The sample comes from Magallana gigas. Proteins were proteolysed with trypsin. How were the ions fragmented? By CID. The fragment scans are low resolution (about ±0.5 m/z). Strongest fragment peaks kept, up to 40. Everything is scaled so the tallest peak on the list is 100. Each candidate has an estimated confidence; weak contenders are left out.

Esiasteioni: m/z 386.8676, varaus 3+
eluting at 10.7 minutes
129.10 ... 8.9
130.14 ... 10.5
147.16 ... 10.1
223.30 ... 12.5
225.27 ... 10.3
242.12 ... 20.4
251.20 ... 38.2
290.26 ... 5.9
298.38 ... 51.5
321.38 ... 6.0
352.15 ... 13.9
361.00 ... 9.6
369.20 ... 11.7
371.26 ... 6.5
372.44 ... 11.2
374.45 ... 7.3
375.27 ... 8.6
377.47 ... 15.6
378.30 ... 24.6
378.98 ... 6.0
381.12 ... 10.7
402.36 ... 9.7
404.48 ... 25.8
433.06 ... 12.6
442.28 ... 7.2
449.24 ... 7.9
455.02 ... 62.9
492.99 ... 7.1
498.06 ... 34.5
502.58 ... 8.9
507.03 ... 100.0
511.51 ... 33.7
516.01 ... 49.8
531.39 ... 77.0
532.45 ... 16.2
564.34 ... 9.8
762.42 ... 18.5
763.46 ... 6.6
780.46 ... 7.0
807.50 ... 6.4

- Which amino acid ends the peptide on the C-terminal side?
  Lysine, i.e. K.

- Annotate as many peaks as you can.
  507.03 is b8++, 455.02 is y7++, 298.38 is y4++, 251.20 is b2, 498.06 is b8-H2O++, 511.51 is y8++, 404.48 is y6++, 352.15 is b3, 223.30 is a2, 381.12 is precursor-H2O+++, 130.14 is y1-NH3, 225.27 is b4++, 147.16 is y1, 564.34 is b5, 361.00 is b6++, 129.10 is y1-H2O, 449.24 is b4, 442.28 is b7++, 807.50 is y6

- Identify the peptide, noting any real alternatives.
  HLTPDRYEK
Reliability: 0.99

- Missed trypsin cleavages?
  Missed after R6; count 1.

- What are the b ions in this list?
  b2, b3, b4, b5, b6, b7 and b8.